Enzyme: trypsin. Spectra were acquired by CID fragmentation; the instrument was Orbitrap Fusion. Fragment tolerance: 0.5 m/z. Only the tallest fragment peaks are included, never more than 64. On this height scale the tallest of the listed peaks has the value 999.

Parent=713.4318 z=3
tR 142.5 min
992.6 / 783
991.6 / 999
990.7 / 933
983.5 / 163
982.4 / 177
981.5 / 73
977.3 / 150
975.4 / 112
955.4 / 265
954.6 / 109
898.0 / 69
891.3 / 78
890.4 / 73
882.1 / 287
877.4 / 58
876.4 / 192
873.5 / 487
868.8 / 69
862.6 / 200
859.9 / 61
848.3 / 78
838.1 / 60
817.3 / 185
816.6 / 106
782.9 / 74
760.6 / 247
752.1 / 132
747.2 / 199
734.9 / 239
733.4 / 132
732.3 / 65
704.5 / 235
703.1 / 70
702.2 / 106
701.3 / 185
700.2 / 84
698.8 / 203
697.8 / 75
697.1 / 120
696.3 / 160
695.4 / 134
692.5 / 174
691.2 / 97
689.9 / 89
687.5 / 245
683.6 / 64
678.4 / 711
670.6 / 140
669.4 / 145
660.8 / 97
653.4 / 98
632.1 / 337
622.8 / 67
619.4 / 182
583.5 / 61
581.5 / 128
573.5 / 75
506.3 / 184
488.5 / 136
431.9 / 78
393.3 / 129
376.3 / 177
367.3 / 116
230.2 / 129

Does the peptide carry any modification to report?
Yes, this peptide carries a TMT 6/10/11-plex tag on the N-terminus, a TMT 6/10/11-plex tag on K10 and a TMT 6/10/11-plex tag on K11.

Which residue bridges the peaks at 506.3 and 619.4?
The interval measures 113.1 and matches leucine or isoleucine (L/I), residue mass 113.1.

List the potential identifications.
1) [+229.1629]-YLLQETWLEK[+229.1629]K[+229.1629] [99%]

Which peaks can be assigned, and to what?
367.3,y2++
376.3,y1
393.3,b1
431.9,y3++
488.5,y4++
506.3,b2
573.5,b7-H2O++
581.5,y5++
619.4,b3
632.1,y6++
696.3,y7++
733.4,y2
760.6,y8++
817.3,y9++
862.6,y3
873.5,y10++
882.1,b10++